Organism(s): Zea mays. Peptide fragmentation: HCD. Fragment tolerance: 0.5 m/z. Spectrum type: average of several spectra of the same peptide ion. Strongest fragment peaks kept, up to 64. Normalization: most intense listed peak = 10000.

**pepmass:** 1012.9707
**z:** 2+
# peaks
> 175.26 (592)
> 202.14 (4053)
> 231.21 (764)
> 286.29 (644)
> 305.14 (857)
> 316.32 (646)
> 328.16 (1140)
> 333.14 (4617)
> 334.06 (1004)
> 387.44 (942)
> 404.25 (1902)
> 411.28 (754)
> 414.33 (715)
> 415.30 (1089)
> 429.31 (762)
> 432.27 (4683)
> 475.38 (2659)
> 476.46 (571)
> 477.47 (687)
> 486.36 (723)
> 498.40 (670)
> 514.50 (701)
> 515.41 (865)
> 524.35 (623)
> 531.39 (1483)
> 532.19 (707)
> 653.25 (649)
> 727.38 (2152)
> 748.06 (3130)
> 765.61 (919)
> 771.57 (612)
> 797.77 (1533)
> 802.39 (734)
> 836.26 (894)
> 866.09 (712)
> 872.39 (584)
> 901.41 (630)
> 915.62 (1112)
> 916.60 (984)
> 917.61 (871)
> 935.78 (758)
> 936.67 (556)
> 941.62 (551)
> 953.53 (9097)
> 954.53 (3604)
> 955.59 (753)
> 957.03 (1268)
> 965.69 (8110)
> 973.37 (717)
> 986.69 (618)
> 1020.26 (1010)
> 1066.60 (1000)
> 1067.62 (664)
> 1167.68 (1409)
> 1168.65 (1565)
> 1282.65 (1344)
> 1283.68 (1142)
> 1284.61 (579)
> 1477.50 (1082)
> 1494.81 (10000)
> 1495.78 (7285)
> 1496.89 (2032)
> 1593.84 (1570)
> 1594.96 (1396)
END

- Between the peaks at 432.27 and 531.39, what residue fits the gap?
  The spacing of 99.12 matches valine (V), whose residue mass is 99.07.

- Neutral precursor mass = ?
  Applying (m/z − 1.00728) × 2 yields 2023.927 Da.

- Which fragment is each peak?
  m/z 175.26: y1
m/z 404.25: y3
m/z 475.38: y4
m/z 727.38: y6
m/z 953.53: y8
m/z 1066.60: y9
m/z 1167.68: y10
m/z 1282.65: y11
m/z 1494.81: y13
m/z 748.06: y13^2
m/z 1593.84: y14
m/z 797.77: y14^2
m/z 202.14: b2
m/z 333.14: b3
m/z 432.27: b4
m/z 531.39: b5
m/z 316.32: b3-NH3
m/z 414.33: b4-H2O
m/z 415.30: b4-NH3
m/z 514.50: b5-NH3
m/z 941.62: b9-H2O
m/z 305.14: a3
m/z 476.46: y4 M+1
m/z 954.53: y8 M+1
m/z 1067.62: y9 M+1
m/z 1283.68: y11 M+1
m/z 1495.78: y13 M+1
m/z 1594.96: y14 M+1

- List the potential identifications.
  #1 SNMVVPDDTIPEHDAQTR | near certain, 99%

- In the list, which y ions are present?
  y1, y3, y4, y6, y8, y9, y10, y11, y13 and y14.

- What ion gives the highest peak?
  m/z 1494.81 is due to y13, that is, the last 13 residues (PDDTIPEHDAQTR), charge 1+.